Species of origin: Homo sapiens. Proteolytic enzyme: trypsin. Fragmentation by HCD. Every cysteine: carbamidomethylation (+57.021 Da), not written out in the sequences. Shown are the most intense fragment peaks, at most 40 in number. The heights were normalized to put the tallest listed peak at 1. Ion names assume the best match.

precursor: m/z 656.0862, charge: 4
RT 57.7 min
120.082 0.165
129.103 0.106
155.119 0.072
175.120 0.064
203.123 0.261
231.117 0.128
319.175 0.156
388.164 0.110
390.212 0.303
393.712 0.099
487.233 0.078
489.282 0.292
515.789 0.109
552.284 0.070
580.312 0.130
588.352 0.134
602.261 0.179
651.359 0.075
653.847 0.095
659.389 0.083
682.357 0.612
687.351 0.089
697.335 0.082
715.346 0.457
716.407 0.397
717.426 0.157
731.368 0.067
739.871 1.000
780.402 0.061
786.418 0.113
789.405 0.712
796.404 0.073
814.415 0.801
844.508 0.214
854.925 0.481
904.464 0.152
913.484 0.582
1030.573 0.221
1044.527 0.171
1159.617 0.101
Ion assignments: 739.87 = y15++; 814.42 = b7; 789.41 = y16++; 682.36 = y14++; 913.48 = b8; 854.93 = y17++; 715.35 = b6; 716.41 = y8; 390.21 = y4; 489.28 = y5; 203.12 = internal-VM-CO; 1030.57 = y11; 844.51 = y9; 602.26 = b5; 1044.53 = b9; 120.08 = imm. F; 319.18 = y3; 904.46 = y18++; 588.35 = y6; 580.31 = y12++; 231.12 = internal-VM; 786.42 = a7; 388.16 = b3; 515.79 = y11++; 1159.62 = y12; 653.85 = y13++; 687.35 = a6; 659.39 = y7; 697.34 = b6-H2O; 487.23 = b4; 796.40 = b7-H2O; 175.12 = y1; 780.40 = y16-H2O++
Shortlist:
1. YSHVDLVVMVDGFEGEKGAVVAGSR (99%)
Mods: none | Theoretical neutral mass: 2620.2955 Da | Precursor mass error: +7.7 ppm | Bonds covered: 20 of 24 | From protein: Serine--tRNA ligase, cytoplasmic (SARS1, P49591) | Residues: 168-192 | Organism: Homo sapiens | Observed mass: 2620.316 Da | Stretches of unproven order: Y1-H3, G15-E16, G23-S24